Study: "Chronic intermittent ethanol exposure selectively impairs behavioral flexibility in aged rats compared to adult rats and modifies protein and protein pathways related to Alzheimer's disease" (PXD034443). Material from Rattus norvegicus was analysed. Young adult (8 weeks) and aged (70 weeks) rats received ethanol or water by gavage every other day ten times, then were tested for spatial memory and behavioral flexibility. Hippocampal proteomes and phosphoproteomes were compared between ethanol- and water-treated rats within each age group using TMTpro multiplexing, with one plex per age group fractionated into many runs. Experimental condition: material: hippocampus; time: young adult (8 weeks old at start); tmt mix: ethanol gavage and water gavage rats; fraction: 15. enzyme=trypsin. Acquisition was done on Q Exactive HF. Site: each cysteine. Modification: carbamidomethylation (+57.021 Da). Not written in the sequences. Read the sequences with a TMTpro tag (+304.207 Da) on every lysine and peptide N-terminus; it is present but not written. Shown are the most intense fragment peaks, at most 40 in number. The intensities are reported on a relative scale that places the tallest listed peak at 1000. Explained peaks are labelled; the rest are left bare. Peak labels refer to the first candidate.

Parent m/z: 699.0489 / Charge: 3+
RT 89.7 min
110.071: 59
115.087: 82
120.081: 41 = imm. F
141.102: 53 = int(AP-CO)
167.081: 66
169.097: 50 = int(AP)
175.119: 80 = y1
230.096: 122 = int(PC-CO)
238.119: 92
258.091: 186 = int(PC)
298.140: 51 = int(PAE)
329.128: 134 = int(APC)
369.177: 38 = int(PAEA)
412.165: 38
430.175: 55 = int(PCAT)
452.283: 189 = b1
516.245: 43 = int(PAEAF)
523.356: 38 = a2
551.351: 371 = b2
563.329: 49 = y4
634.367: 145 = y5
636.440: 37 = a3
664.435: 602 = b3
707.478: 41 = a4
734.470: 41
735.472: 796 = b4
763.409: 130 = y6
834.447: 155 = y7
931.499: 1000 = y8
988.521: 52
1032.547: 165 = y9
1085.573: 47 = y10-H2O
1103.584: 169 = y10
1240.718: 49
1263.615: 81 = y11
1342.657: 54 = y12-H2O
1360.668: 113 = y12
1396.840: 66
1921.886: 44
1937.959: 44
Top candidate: FVLAPCATPAEAFIQR
Conf.: secure, 99%
Modifications: only the fixed ones
Elemental formula: C90[13C]7H152N22[15N]2O25S
Neutral mass: 2094.125 Da